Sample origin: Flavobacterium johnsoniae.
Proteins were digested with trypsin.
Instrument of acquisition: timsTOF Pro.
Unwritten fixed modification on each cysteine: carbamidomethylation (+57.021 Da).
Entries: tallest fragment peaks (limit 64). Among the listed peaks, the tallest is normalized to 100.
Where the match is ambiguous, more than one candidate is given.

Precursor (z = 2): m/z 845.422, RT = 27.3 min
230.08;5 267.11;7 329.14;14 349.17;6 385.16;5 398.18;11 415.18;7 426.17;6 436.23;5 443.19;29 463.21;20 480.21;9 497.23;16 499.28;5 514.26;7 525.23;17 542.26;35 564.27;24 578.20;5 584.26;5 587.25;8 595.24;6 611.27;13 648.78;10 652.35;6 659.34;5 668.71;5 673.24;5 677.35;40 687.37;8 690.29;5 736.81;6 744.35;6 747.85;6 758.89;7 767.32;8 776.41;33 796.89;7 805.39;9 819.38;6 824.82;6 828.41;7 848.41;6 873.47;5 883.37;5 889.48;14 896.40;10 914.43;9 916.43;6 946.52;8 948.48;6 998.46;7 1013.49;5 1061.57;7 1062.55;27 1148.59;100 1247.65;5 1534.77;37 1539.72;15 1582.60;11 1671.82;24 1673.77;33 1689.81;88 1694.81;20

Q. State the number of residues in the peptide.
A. 16 residues in total.

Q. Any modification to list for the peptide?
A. Yes. Modification(s): deamidation on N7.

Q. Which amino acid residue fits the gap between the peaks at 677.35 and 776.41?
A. The gap equals 99.06 and corresponds to valine (V), which has a residue mass of 99.07.

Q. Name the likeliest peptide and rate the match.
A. VNDNVSN[Deamidated]GIVLTNSDK
Estimated probability: 0.98
Could also be: none in contention

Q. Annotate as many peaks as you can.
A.
230.08,internal ND
329.14,b3
349.17,y3
443.19,b4
463.21,y4
514.26,a5
525.23,b5-17
542.26,b5
564.27,y5
611.27,b6-18
659.34,y6-18
677.35,y6
776.41,y7
914.43,b9
946.52,y9
1013.49,b10
1148.59,y11
1247.65,y12

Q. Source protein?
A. TonB-dependent transporter Oar-like beta-barrel domain-containing protein (Fjoh_3841, A5FD66), residues 800 to 815.

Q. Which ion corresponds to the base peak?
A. At m/z 1148.59 the ion is y11, which denotes the last 11 residues (SNGIVLTNSDK), charge 1+.

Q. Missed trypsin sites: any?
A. The peptide contains none.